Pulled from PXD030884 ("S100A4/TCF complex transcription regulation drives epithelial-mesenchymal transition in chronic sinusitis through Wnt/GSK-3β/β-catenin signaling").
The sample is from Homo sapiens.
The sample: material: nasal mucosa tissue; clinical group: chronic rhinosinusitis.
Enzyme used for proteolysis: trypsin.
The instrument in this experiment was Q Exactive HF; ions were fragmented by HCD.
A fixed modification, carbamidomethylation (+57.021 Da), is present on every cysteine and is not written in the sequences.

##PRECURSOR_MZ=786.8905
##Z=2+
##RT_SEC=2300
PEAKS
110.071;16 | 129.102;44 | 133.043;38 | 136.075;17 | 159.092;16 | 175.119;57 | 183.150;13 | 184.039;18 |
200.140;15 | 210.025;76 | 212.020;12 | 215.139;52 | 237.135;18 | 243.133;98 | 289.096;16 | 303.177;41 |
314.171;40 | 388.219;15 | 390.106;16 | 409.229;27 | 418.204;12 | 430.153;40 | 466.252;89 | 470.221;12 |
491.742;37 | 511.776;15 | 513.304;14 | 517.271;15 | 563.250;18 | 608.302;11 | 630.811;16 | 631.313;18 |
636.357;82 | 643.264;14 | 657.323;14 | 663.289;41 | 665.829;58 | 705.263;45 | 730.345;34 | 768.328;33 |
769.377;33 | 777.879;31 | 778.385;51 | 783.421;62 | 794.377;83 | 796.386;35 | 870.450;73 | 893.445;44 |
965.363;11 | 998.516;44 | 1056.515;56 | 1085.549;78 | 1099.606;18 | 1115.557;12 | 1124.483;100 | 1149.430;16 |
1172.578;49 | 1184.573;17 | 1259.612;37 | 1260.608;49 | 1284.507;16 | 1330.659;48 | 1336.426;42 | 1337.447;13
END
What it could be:
  LEASSSQSFGLGPHR | 99%
Molecular formula: C67H105N21O23
Matched intensity: 48%
Backbone bonds with an ion: 12 of 14
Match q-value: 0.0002
From protein: Probable carboxypeptidase X1 (CPXM1, Q96SM3)
Position in protein: 130-144
Protein's organism: Homo sapiens
Order taken from the database: G10-L11, P13-H14
Peak annotations:
- y1, 175.119
- y3, 409.229
- y4, 466.252
- y6, 636.357
- y7, 783.421
- y8, 870.450
- y9, 998.516
- y10, 1085.549
- y11, 1172.578
- y12, 1259.612
- y13, 1330.659
- y13++, 665.829
- y14++, 730.345
- b2, 243.133
- b3, 314.171
- b5-H2O, 470.221
- a2, 215.139
- p-H2O++, 777.879
- p-NH3++, 778.385
- immonium H, 110.071
- y12 iso1, 1260.608